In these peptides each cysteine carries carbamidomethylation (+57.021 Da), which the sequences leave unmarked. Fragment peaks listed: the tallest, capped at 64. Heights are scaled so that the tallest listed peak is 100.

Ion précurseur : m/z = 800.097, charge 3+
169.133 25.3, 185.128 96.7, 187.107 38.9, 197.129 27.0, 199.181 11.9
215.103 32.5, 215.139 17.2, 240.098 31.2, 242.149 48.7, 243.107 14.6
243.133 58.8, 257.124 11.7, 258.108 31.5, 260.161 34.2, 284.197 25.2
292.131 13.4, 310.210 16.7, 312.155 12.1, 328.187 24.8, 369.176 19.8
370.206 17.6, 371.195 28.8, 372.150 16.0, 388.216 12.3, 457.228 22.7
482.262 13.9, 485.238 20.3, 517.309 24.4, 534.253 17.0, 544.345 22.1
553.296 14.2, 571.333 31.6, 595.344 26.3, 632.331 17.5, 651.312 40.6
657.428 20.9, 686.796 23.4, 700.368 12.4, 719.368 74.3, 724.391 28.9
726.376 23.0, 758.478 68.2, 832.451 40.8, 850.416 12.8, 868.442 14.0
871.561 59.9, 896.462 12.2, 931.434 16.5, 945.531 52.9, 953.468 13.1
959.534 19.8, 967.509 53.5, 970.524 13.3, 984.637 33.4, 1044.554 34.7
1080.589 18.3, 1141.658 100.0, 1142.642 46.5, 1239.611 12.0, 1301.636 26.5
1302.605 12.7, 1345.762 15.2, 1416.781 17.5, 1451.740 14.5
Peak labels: a(2) (187.107), b(2) (215.103), int LAG (242.149), int PVL (310.210), int PVD (312.155), b(3) (328.187), b(4) (457.228), y(5) (517.309), int PVDLAG (553.296), y(11) 2+ (571.333), y(6) (632.331), y(7) (719.368), y(8) (832.451), y(9) (945.531), y(11) (1141.658), y(14) (1416.781)
Possible peptides:
1. DVLETPVDLAGFPVLLSDTAGLR (prob. 99%)
Modified residues: none
Chemical formula: C108H176N26O35
Matched intensity: 31%
Bond coverage: 10 of 22
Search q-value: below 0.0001
Precursor neutral mass: 2397.269 Da
Residues the ladder does not order: D1-V2, T5-L9, A10-F12, P13-V14, T19-R23

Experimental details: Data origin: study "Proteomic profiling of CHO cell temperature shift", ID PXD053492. The analysed material came from Cricetulus griseus. Conditions of this sample: strain: CHO-K1 (monoclonal antibody producing); material: cells; medium: SFM-II; treatment: 37 °C (no shift). The sample was digested using trypsin. The measurements used Orbitrap Eclipse as the mass spectrometer and HCD for fragmentation.